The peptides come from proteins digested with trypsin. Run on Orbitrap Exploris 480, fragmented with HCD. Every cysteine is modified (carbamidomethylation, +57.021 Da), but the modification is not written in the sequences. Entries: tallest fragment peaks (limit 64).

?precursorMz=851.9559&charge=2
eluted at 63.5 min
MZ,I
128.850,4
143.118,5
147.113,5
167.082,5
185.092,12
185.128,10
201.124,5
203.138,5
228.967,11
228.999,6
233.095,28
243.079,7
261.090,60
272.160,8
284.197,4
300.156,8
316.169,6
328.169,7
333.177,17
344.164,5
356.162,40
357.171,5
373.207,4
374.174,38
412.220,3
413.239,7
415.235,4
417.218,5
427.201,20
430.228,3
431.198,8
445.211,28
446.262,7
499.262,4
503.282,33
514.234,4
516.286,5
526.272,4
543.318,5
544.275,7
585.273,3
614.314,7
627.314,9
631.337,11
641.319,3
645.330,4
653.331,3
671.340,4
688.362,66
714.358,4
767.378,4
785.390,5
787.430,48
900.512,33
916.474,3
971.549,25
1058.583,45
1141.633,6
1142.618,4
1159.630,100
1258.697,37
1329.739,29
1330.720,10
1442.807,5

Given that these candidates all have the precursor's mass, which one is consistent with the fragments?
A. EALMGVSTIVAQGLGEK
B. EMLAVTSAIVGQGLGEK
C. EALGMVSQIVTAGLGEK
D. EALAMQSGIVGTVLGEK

The answer is B, EMLAVTSAIVGQGLGEK. Compare the matched b and y ions: 8 for A, 20 for B, 5 for C and 4 for D.

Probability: 99%
Fragment assignments: 1159.630 -> y12, 688.362 -> y7, 261.090 -> b2, 787.430 -> y8, 1058.583 -> y11, 356.162 -> b3-H2O, 374.174 -> b3, 1258.697 -> y13, 900.512 -> y9, 503.282 -> y5, 1329.739 -> y14, 233.095 -> a2, 445.211 -> b4, 971.549 -> y10, 427.201 -> b4-H2O, 333.177 -> y3, 631.337 -> y6, 185.128 -> int(LA), 627.314 -> b6-H2O, 272.160 -> int(AVT), 300.156 -> int(LGE), 544.275 -> b5, 243.079 -> b2-H2O, 446.262 -> y4, 614.314 -> y6-NH3, 1141.633 -> y12-H2O, 316.169 -> int(MLA), 417.218 -> a4, 147.113 -> y1, 785.390 -> b8-H2O, 201.124 -> int(VT), 1442.807 -> y15, 516.286 -> a5, 415.235 -> int(MLAV), 284.197 -> int(LAV), 645.330 -> b6, 1142.618 -> y12-NH3, 373.207 -> int(TSAI), 671.340 -> y7-NH3, 526.272 -> b5-H2O, 916.474 -> b9